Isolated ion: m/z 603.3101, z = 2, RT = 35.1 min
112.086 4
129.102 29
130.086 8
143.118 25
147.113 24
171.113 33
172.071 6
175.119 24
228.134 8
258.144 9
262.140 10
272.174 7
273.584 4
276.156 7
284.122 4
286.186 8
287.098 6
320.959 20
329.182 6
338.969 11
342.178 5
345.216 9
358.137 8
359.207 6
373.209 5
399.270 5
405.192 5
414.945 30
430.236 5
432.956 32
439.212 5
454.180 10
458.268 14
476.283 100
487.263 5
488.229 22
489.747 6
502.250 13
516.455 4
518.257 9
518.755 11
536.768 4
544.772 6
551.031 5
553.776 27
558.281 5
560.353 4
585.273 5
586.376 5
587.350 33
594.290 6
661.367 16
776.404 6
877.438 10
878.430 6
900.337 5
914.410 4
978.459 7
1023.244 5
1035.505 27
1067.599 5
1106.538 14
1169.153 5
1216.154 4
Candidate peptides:
1. VAGTTDKRDDK | high
Matched intensity: 35%
Bonds covered: 7 of 10
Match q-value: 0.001
Order taken from the database: T5-D6, K7-D9
Marked peaks:
112.086: imm R-NH3
129.102: y1-H2O
130.086: y1-NH3
143.118: a2
147.113: y1
171.113: b2
228.134: b3
262.140: y2
329.182: b4
489.747: y8^2+
518.257: y9^2+
518.755: y9^2+ iso1
544.772: y10-H2O^2+
553.776: y10^2+
661.367: y5
877.438: y7
1035.505: y9
1106.538: y10

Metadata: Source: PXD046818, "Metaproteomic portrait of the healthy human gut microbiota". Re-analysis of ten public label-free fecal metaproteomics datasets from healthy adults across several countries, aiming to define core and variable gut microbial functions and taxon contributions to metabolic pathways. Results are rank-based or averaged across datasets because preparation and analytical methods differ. Experimental condition: organism: human gut metagenome; material: feces; clinical group: healthy. Protease for the digest: trypsin. Instrument = orbitrap; fragmentation = HCD.